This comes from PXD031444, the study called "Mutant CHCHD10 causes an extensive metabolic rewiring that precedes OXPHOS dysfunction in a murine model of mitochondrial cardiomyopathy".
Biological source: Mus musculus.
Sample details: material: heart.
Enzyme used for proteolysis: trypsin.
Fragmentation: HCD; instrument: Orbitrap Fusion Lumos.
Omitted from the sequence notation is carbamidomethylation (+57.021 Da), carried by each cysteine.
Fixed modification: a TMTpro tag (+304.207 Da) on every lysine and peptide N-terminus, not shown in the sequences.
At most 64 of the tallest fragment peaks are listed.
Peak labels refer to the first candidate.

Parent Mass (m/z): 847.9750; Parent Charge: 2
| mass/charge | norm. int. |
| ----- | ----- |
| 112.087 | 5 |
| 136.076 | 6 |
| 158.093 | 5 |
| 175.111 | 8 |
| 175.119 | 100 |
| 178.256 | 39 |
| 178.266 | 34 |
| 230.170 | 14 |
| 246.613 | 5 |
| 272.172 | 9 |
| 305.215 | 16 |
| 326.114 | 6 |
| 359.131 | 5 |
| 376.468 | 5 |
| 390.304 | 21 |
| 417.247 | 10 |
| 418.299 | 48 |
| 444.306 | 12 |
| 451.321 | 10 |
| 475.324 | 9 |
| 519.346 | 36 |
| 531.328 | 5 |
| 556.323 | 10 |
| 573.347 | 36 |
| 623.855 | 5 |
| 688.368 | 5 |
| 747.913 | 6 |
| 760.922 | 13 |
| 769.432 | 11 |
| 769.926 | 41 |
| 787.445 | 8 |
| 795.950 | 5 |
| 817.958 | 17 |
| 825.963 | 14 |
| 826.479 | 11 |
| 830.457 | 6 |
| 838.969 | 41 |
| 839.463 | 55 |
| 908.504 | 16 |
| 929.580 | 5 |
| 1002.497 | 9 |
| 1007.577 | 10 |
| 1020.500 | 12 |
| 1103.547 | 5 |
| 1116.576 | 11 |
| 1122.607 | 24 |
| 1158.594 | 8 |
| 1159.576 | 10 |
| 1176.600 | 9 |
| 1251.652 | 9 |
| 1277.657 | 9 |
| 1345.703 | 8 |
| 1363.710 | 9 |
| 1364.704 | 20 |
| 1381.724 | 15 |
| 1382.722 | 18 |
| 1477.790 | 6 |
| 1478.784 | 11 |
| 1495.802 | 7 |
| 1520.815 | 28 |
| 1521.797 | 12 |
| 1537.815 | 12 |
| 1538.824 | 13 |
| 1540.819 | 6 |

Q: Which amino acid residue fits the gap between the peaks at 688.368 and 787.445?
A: gap=99.077; residue=valine (V); residue mass=99.068

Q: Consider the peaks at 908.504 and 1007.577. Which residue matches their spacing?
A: The distance between the peaks is 99.073, which fits the residue mass of valine (V), 99.068.

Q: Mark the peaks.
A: y1 at 175.119, y3 at 444.306, y4 at 573.347, y5 at 688.368, y6 at 787.445, y9 at 1176.600, y10 at 1277.657, b1 at 418.299, b2 at 519.346, b5 at 908.504, b6 at 1007.577, b7 at 1122.607, b8 at 1251.652, b9 at 1364.704, b10 at 1520.815, b10²⁺ at 760.922, y1-NH3 at 158.093, y4-NH3 at 556.323, y6-H2O at 769.432, y9-H2O at 1158.594, y9-NH3 at 1159.576, a1 at 390.304, p-H2O²⁺ at 838.969, p-NH3²⁺ at 839.463, imm R-NH3 at 112.087, imm Y at 136.076, tag ion at 305.215

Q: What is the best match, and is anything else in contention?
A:
1) LTPYEVDELRR | 99%

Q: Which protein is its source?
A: Probable ATP-dependent RNA helicase DDX17 (Ddx17, Q501J6), residues 65 to 75.

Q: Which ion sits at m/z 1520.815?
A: The peak at m/z 1520.815 is b10: the first 10 residues (LTPYEVDELR), charge 1+.

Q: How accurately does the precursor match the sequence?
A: Against the calculated m/z of 847.9735, the error is +1.8 ppm.